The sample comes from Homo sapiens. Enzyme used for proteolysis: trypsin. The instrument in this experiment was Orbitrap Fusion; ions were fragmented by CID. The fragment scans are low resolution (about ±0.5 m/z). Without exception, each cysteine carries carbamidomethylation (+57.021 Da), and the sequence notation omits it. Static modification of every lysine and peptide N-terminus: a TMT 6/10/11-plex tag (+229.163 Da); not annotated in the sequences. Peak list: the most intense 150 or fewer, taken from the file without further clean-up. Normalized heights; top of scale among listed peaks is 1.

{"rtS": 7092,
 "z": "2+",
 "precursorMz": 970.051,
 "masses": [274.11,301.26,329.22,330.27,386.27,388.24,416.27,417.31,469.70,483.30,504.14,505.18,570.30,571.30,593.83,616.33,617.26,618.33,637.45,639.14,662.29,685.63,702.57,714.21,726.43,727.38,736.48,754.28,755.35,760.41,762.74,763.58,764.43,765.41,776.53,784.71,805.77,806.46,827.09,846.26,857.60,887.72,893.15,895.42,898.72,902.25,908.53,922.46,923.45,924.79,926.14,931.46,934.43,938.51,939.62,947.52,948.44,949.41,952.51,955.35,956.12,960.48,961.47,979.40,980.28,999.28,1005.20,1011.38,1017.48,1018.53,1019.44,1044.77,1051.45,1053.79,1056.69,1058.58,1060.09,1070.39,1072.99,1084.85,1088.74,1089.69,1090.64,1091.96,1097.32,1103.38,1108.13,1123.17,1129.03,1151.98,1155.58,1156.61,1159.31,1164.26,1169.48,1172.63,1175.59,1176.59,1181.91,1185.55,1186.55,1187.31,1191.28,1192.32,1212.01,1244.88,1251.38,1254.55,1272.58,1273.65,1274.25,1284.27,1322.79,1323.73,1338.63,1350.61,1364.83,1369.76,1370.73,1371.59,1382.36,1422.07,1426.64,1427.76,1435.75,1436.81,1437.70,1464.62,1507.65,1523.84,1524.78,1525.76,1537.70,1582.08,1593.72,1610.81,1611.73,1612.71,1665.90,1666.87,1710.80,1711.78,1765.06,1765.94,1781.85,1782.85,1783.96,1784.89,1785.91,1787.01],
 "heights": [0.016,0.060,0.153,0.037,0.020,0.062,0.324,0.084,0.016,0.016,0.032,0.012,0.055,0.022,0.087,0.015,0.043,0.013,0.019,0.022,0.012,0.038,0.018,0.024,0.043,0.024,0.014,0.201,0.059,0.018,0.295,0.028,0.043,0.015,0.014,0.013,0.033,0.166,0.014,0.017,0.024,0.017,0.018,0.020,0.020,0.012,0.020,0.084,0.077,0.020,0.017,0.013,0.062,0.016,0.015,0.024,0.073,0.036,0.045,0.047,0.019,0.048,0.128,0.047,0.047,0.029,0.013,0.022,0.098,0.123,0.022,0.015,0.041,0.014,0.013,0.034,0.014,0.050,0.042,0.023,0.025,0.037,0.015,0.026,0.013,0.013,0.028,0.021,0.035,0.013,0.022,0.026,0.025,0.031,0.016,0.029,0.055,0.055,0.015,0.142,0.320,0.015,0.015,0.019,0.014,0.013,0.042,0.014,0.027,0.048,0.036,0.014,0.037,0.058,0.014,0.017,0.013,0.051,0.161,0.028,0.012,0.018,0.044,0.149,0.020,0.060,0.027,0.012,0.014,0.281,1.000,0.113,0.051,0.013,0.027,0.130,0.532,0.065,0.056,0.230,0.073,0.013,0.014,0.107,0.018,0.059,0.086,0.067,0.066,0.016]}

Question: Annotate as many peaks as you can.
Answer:
  504.14 y4
  617.26 y5
  764.43 y6
  960.48 y8
  1017.48 y9
  1185.55 y11
  593.83 y11++
  1272.58 y12
  1369.76 y13
  1426.64 y14
  1523.84 y15
  762.74 y15++
  1610.81 y16
  329.22 b1
  416.27 b2
  570.30 b4
  754.28 b6
  922.46 b8
  979.40 b9
  1175.59 b11
  1322.79 b12
  1665.90 b15
  1593.72 y16-NH3
  1058.58 b10-H2O
  301.26 a1
  388.24 a2
  726.43 a6
  417.31 b2 isotope
  505.18 y4 isotope
  571.30 b4 isotope
  618.33 y5 isotope
  755.35 b6 isotope
  765.41 y6 isotope

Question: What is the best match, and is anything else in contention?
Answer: VSPGPSPAGPVFLTEVR (0.90)

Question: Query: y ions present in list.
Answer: y4, y5, y6, y8, y9, y11, y12, y13, y14, y15 and y16.

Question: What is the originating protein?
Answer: Laminin subunit gamma-3 (LAMC3, Q9Y6N6), residues 639 to 655.

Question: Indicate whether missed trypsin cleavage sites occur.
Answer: None were missed.

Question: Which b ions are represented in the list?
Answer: b1, b2, b4, b6, b8, b9, b11, b12 and b15.